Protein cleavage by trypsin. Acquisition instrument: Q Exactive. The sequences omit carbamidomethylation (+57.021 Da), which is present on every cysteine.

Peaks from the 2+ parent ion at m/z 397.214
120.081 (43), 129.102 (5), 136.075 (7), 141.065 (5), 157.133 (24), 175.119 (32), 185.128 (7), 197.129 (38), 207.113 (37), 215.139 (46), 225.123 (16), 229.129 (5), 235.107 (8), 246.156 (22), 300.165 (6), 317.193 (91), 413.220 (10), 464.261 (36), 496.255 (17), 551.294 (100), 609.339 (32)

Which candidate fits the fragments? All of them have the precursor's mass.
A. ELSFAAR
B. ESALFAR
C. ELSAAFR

A: ELSFAAR.

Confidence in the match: almost certain, 99%
Fragment ions:
| m/z | ion |
|---|---|
| 551.294 | y5 |
| 317.193 | y3 |
| 215.139 | a2 |
| 120.081 | imm. F |
| 207.113 | SF-28 internal |
| 464.261 | y4 |
| 175.119 | y1 |
| 246.156 | y2 |
| 225.123 | b2-18 |
| 235.107 | SF internal |
| 300.165 | y3-17 |
| 229.129 | y2-17 |